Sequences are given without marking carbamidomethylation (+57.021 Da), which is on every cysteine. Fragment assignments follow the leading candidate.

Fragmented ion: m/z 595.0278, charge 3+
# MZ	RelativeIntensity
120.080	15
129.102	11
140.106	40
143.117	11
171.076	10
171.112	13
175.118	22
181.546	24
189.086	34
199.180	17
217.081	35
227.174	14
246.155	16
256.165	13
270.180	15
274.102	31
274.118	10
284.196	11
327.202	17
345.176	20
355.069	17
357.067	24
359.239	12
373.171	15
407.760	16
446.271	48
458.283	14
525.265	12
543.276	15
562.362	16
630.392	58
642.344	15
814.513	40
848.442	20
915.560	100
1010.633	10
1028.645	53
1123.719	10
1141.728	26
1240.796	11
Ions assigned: 175.118 = y1+ +R, 246.155 = y2+ +A, 359.239 = y3+ +L, 446.271 = y4+ +S, 630.392 = y5+ +K[Propionyl], 814.513 = y6+ +K[Propionyl], 407.760 = y6++, 915.560 = y7+ +T, 458.283 = y7++, 1028.645 = y8+ +L, 1141.728 = y9+ +L, 1240.796 = y10+ +V, 217.081 = b2+ +SE, 274.102 = b3+ +G, 373.171 = b4+ +V, 543.276 = b6+ +VA, 642.344 = b7+ +V, 1010.633 = y8-H2O+, 1123.719 = y9-H2O+, 562.362 = y9-H2O++, 525.265 = b6-H2O+, 189.086 = a2+, 345.176 = a4+, 143.117 = int VA-CO, 171.112 = int VA, 199.180 = int LL-CO, 227.174 = int LL, 256.165 = int GVV, 270.180 = int VVA, 284.196 = int AVL, 327.202 = int GVVA
ID: SEGVVAVLLTK[Propionyl]K[Propionyl]SLAR (0.90)
Modifications: propionylation on K11 and propionylation on K12; Chemical formula: C80H143N21O24; Bond coverage: 13 of 15; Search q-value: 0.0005; Source protein: Fatty acid synthase (FASN, P49327); Organism: Homo sapiens

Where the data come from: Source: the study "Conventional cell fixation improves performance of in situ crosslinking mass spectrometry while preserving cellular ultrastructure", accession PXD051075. Species listed for the study: Escherichia coli and Homo sapiens. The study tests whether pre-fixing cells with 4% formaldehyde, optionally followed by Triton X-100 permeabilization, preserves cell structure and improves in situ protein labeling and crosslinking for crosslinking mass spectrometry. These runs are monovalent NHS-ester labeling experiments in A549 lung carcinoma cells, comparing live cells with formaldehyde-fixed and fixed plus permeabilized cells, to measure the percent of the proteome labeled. Conditions of this sample: strain: A549; material: cells; treatment: 4% formaldehyde fixation; dose: 1 mM labeling reagent; time: 30 min labeling; medium: Ham's F-12K with 10% FBS. The peptides come from proteins digested with trypsin. Fragment spectra were generated by HCD and measured on Orbitrap Eclipse.